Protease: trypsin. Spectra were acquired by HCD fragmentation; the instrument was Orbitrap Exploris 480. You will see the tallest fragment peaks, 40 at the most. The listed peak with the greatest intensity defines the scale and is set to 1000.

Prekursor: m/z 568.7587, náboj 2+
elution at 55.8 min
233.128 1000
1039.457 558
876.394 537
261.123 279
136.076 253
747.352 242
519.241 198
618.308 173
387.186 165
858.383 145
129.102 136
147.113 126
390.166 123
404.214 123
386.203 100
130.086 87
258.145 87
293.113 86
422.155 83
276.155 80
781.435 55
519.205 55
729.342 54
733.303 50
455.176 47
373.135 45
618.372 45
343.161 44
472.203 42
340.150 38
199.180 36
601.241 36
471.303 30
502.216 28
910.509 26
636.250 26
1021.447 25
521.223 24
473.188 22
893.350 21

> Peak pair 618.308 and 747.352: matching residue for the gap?
The residue matching the gap of 129.044 is glutamate (E), residue mass 129.043.

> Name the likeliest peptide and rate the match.
PYEEVDQEK
Certainty: firm
Runners-up: none close

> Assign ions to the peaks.
mz,ion
147.113,y1
276.155,y2
404.214,y3
519.241,y4
618.308,y5
747.352,y6
876.394,y7
1039.457,y8
261.123,b2
390.166,b3
519.205,b4
733.303,b6
129.102,y1-H2O
130.086,y1-NH3
258.145,y2-H2O
386.203,y3-H2O
387.186,y3-NH3
502.216,y4-NH3
729.342,y6-H2O
858.383,y7-H2O
1021.447,y8-H2O
233.128,a2
293.113,int. YE
343.161,int. VDQ
373.135,int. DQE
422.155,int. YEE
472.203,int. EVDQ
473.188,int. EEVD
521.223,int. YEEV
136.076,Imm-Y

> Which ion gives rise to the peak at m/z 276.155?
m/z 276.155 is y2: the last 2 residues (EK), charge 1+.